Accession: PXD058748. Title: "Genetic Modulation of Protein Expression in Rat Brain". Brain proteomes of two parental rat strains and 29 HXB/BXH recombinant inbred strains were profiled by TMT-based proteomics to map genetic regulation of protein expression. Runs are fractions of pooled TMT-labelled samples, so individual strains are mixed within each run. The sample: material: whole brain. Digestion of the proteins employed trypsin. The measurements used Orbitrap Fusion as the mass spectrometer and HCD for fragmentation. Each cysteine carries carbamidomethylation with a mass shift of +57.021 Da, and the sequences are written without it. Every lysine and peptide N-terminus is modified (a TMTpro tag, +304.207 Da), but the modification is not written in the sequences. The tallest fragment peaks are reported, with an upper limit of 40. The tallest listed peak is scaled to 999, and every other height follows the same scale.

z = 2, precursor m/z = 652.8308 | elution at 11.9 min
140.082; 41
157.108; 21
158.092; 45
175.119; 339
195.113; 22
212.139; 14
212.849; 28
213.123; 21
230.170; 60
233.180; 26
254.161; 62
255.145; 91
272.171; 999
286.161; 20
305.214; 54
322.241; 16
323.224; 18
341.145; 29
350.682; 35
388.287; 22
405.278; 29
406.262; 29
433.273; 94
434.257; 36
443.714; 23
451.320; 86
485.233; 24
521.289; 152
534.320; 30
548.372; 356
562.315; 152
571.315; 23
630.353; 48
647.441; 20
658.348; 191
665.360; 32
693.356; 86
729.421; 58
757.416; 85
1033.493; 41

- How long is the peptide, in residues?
  8 amino acid residues.

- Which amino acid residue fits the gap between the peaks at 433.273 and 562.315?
  Observed 129.042, residue mass 129.043, matched to glutamate (E).

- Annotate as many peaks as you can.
  y1 175.12, y2 272.17, b1 433.27, b2 562.32, b3 693.36, b6 1033.49, y1-H2O 157.11, y1-NH3 158.09, y2-H2O 254.16, y2-NH3 255.15, a1 405.28, a2 534.32, a3 665.36, int PQD 341.15, intact tag 305.21

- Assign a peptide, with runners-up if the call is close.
  QEMPQDPR (prob. 95%)

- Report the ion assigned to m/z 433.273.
  That peak, m/z 433.273, is b1: the first residue (Q), charge 1+.

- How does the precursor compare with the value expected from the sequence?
  The theoretical m/z is 652.8330, which gives an error of -3.4 ppm.

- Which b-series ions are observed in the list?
  b1, b2, b3 and b6.